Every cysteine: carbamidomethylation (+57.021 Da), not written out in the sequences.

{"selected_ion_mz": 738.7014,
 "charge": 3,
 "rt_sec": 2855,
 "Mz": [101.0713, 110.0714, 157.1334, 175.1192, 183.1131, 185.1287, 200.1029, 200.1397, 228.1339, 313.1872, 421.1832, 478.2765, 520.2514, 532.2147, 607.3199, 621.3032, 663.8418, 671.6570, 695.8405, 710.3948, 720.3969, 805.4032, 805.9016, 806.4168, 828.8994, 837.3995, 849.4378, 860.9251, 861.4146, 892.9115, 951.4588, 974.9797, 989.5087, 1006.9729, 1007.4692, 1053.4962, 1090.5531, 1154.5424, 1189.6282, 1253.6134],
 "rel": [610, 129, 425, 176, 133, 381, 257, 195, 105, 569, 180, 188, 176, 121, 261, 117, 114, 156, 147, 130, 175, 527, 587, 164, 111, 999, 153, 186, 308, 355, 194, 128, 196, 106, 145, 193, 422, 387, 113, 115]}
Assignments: y1 (175.1192); y3 (478.2765); y4 (607.3199); y5 (720.3969); y6 (849.4378); y8 (1053.4962); y9 (1154.5424); y10 (1253.6134); y11²⁺ (695.8405); y14²⁺ (837.3995); y16²⁺ (951.4588); b2 (185.1287); b3 (313.1872); y8-CH4SO (989.5087); y9-CH4SO (1090.5531); y11-CH4SO²⁺ (663.8418); y14-CH4SO²⁺ (805.4032); y14-NH3²⁺ (828.8994); y15-H2O²⁺ (892.9115); y17-NH3²⁺ (1006.9729); b8-H2O (806.4168); a2 (157.1334); int AQ (200.1029); int QV-CO (200.1397); int QV (228.1339); int PGEH (421.1832); int PGEHV (520.2514); immonium Q (101.0713); immonium H (110.0714); y14-CH4SO²⁺+i (805.9016); y17-NH3²⁺+i (1007.4692)
Candidates:
  LAQVEPGEHVTGM[Oxidation]ELEFK[Formyl]R [90%]
Mods: oxidation on M13 and formylation on K18; Chemical formula: C96H152N26O32S; Calculated mass: 2213.0787 Da; Matched intensity: 86%; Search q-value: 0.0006; Neutral mass: 2213.082 Da; Order taken from the database: L1-A2, V4-E5, P6-E8, G12-M13, F17-K18

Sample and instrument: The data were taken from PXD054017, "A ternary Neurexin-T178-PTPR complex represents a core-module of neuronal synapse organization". Species in the dataset: Mus musculus and Rattus norvegicus. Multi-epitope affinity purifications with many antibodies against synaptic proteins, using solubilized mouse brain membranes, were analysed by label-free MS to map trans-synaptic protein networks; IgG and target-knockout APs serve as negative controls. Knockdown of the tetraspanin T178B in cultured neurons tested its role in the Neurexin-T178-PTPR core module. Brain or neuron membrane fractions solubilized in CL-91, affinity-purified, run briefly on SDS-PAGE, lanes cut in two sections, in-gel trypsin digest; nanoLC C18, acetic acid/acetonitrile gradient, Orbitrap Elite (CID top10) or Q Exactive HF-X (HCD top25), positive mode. Sample conditions: genotype: T178B knockdown (shRNA); treatment: affinity purification with anti-PTPRS; method: Q Exactive HF-X, HCD top25. The protease here was trypsin.